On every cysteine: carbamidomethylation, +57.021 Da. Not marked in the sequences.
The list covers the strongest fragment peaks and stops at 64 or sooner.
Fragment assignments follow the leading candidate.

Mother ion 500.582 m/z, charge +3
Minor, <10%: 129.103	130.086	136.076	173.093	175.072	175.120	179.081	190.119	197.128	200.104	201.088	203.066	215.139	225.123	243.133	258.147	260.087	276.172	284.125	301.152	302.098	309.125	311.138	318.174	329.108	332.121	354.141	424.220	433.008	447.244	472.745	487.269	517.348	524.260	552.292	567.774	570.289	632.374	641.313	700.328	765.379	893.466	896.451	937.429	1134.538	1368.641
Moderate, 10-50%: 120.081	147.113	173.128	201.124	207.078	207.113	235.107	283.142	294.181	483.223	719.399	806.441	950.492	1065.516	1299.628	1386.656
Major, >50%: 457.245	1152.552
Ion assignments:
* 147.113 = y1 +K
* 517.348 = y4 +TLR
* 632.374 = y5 +D
* 719.399 = y6 +S
* 806.441 = y7 +S
* 893.466 = y8 +S
* 447.244 = y8(2+)
* 950.492 = y9 +G
* 1065.516 = y10 +D
* 1152.552 = y11 +S
* 1299.628 = y12 +F
* 1386.656 = y13 +S
* 201.124 = b2 +IS
* 129.103 = y1-H2O
* 130.086 = y1-NH3
* 524.260 = y10-H2O(2+)
* 1134.538 = y11-H2O
* 567.774 = y11-H2O(2+)
* 641.313 = y12-H2O(2+)
* 1368.641 = y13-H2O
* 173.128 = a2
* 175.072 = int. SS
* 197.128 = int. TL-H2O
* 203.066 = int. SD
* 207.113 = int. SF-CO
* 215.139 = int. TL
* 235.107 = int. SF
* 260.087 = int. SDG
* 120.081 = imm F
Interpretation: ISFSDGSSSDTLRK
Estimated probability: 0.99
PTMs: none; Molecular formula: C62H102N18O25; Bond coverage: 11 of 13; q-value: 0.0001; Observed mass: 1498.724 Da; Order not shown by the fragments: T11-R13

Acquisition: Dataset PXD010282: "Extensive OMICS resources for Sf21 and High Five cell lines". The study covers Spodoptera frugiperda and Trichoplusia ni. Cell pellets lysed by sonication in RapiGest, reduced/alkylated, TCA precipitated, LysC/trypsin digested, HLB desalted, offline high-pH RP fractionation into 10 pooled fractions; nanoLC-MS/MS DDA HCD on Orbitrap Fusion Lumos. Experimental condition: strain: High Five; material: cells; extract: tryptic peptides, high pH reversed-phase prefractionated; method: MaxQuant Andromeda peak list, HCD FTMS. Proteolysis was carried out with trypsin. Multiply charged fragments may be listed at their singly charged m/z, since the data were charge-deconvoluted.